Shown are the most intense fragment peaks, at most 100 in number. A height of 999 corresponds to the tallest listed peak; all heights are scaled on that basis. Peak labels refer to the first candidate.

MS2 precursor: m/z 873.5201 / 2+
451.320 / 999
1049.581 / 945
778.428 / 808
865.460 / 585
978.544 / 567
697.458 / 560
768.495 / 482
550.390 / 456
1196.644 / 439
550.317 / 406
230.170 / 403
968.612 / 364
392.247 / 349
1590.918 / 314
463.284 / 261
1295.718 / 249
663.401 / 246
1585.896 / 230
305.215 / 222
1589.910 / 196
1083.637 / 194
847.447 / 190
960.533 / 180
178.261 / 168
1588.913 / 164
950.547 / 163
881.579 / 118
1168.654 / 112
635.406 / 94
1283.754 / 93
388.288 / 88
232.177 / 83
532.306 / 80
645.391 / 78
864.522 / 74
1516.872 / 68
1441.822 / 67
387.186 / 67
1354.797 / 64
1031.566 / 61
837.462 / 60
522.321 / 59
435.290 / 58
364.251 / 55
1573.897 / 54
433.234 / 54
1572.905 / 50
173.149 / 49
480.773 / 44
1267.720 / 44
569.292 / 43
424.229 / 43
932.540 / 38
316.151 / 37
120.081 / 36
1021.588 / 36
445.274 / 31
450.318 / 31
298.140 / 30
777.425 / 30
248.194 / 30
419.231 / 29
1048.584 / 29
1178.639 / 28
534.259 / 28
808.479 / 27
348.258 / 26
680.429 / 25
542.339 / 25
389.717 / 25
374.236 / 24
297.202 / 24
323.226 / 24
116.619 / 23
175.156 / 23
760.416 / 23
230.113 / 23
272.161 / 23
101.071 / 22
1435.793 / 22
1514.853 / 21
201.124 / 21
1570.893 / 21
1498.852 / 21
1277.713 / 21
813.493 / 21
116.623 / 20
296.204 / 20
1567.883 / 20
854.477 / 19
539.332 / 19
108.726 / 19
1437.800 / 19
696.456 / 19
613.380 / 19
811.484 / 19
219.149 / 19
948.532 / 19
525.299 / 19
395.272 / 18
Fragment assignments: {"y1": 451.320, "b8": 1049.581, "b5": 778.428, "b6": 865.460, "b7": 978.544, "y3": 697.458, "y4": 768.495, "y2": 550.390, "b9": 1196.644, "b3": 550.317, "y6": 968.612, "b1": 392.247, "b2": 463.284, "b10": 1295.718, "b4": 663.401, "whole tag": 305.215, "y7": 1083.637, "b6-H2O": 847.447, "b7-H2O": 960.533, "a7": 950.547, "y5": 881.579, "a9": 1168.654, "a4": 635.406, "y9": 1283.754, "b3-H2O": 532.306, "b4-H2O": 645.391, "p-H2O²⁺": 864.522, "int ASID": 387.186, "y10": 1354.797, "b8-H2O": 1031.566, "a6": 837.462, "a3": 522.321, "a2": 435.290, "a1": 364.251, "a10": 1267.720, "int SID": 316.151, "Imm-F": 120.081, "a8": 1021.588, "b2-H2O": 445.274, "int SID-H2O": 298.140, "int SLAF": 419.231, "b9-H2O": 1178.639, "y3-NH3": 680.429, "b5-H2O": 760.416, "int ASI": 272.161, "int SI": 201.124, "b10-H2O": 1277.713}
Putative peptide: (+304.21)-SASIDSLAFVK(+304.21)
Reliability: 99%
PTMs: a TMTpro tag on the N-terminus and a TMTpro tag on K11
Formula: C67[13C]14H134N14[15N]4O23
Calculated monoisotopic mass: 1745.0220 Da
Precursor error: +2.1 ppm
Bonds covered: 10 of 10
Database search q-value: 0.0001
Measured neutral mass: 1745.026 Da

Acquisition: The sample was sourced from Mus musculus. Sample conditions: material: heart. The enzyme used for digestion was trypsin. Instrument and fragmentation method: Orbitrap Fusion Lumos, HCD.